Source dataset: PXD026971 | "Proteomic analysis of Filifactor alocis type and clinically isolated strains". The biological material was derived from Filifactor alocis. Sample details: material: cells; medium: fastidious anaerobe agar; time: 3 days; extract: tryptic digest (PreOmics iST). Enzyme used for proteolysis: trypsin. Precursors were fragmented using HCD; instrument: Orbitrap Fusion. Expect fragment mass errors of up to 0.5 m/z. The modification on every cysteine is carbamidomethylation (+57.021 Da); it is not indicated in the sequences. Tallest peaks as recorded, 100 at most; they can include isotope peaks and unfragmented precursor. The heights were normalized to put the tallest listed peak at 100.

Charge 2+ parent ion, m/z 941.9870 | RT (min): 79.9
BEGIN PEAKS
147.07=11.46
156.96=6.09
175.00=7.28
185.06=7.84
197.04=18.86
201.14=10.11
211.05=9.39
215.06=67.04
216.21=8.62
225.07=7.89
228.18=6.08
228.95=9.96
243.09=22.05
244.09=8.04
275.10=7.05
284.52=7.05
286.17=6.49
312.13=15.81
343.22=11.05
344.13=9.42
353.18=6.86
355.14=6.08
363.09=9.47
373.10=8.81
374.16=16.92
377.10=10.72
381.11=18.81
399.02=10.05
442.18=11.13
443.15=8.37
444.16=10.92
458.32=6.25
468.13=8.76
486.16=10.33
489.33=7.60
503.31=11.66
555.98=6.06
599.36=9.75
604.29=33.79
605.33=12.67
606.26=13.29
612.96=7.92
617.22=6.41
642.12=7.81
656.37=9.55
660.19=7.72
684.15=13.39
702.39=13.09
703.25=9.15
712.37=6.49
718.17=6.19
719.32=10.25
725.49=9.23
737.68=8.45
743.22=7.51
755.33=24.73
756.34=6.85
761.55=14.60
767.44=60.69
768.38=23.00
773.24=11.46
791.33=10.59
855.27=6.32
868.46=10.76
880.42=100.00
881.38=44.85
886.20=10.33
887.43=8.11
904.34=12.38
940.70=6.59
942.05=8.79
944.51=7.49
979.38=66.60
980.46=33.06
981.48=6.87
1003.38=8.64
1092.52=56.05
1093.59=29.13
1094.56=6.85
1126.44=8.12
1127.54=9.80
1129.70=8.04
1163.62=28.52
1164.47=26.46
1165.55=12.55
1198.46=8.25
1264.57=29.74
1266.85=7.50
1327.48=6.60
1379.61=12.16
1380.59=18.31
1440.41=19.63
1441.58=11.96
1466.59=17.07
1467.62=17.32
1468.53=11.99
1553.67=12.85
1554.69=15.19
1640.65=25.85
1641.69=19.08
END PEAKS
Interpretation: EISSSDTALVLYTEVQK
Probability correct: 0.99
Molecular formula: C82H135N19O31
Calculated monoisotopic mass: 1881.9571 Da
Mass error: +1.2 ppm
Share of listed intensity explained: 60%
Bond coverage: 15 of 16
Protein: Tetratricopeptide repeat protein (HMPREF0389_01253, D6GT16)
Neutral mass: 1881.959 Da
Residues whose order the peaks leave open: E1-I2
What each peak is:
m/z 147.07: y(1)
m/z 215.06: a(2)
m/z 225.07: b(2)-18
m/z 243.09: b(2)
m/z 275.10: y(2)
m/z 312.13: b(3)-18
m/z 374.16: y(3)
m/z 399.02: b(4)-18
m/z 486.16: b(5)-18 or y(4)-17
m/z 503.31: y(4)
m/z 604.29: y(5)
m/z 605.33: y(5) isotope
m/z 767.44: y(6)
m/z 768.38: y(6) isotope
m/z 773.24: b(8)-18
m/z 791.33: b(8)
m/z 880.42: y(7)
m/z 881.38: y(7) isotope
m/z 904.34: b(9)
m/z 979.38: y(8)
m/z 980.46: y(8) isotope
m/z 1003.38: b(10)
m/z 1092.52: y(9)
m/z 1093.59: y(9) isotope
m/z 1163.62: y(10)
m/z 1164.47: y(10) isotope
m/z 1264.57: y(11)
m/z 1379.61: y(12)
m/z 1380.59: b(13)
m/z 1466.59: y(13)
m/z 1467.62: y(13) isotope
m/z 1553.67: y(14)
m/z 1554.69: y(14) isotope
m/z 1640.65: y(15)
m/z 1641.69: y(15) isotope